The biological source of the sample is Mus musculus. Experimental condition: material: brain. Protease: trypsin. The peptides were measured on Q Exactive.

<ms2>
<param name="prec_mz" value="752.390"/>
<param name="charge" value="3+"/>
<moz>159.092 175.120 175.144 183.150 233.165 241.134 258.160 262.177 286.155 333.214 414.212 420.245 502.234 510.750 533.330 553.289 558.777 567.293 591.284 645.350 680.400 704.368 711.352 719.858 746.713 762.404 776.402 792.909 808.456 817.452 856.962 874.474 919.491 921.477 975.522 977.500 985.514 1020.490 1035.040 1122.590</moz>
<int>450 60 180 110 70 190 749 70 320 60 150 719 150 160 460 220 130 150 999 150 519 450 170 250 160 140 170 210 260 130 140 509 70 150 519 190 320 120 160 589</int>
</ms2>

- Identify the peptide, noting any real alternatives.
    WVQEKPDHLFTGLIGGTSNR [high]

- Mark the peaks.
  175.120: y1, 591.284: y6, 704.368: y7, 817.452: y8, 874.474: y9, 975.522: y10, 1122.590: y11, 792.909: y15^2+, 856.962: y16^2+, 921.477: y17^2+, 985.514: y18^2+, 1035.040: y19^2+, 286.155: b2, 414.212: b3, 1020.490: b8, 510.750: b8^2+, 567.293: b9^2+, 719.858: b12^2+, 776.402: b13^2+, 553.289: y11-NH3^2+, 502.234: b8-NH3^2+, 558.777: b9-NH3^2+, 711.352: b12-NH3^2+, 258.160: a2, 746.713: parent-NH3^3+, 159.092: Imm-W

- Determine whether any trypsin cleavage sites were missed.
  No missed cleavages.